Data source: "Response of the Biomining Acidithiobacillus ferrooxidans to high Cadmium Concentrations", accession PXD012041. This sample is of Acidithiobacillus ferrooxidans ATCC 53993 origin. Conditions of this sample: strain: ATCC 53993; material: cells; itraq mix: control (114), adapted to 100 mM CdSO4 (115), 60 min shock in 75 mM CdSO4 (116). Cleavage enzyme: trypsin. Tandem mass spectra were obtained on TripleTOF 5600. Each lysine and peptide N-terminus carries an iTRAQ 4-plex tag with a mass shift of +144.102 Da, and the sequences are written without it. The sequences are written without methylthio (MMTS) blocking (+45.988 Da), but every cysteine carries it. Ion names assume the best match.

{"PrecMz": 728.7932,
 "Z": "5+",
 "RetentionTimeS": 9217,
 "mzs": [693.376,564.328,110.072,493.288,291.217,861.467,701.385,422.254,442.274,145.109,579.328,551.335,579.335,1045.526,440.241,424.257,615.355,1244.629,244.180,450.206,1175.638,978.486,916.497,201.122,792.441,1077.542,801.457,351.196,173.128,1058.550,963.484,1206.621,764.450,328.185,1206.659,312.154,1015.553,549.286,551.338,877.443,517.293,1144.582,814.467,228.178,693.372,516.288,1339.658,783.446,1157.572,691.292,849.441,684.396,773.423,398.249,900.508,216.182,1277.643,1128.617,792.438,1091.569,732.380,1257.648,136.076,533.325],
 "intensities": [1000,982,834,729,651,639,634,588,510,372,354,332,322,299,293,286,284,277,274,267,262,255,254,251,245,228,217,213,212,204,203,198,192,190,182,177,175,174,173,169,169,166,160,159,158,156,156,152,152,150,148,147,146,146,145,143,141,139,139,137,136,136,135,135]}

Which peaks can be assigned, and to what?
291.22 is y1, 422.25 is y2, 493.29 is y3, 564.33 is y4, 701.39 is y5, 351.20 is y5^2, 814.47 is y6, 1058.55 is y8, 1244.63 is y10, 244.18 is b1, 442.27 is b3, 579.34 is b4, 693.38 is b5, 792.44 is b6, 440.24 is b7^2, 1206.66 is b10, 861.47 is b21^3, 424.26 is b3-H2O, 216.18 is a1, 551.34 is a4, 764.45 is a6, 173.13 is internal-SL-CO, 201.12 is internal-SL, 328.19 is internal-LVD, 450.21 is internal-PTHN, 516.29 is internal-NKE, 615.36 is internal-VNKE, 110.07 is immonium H, 145.11 is cleaved tag

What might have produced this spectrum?
  VPTHNVSLVDLTCIVNKEVSVDEIHAAMK [very strong]

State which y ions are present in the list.
y1, y2, y3, y4, y5, y6, y8 and y10.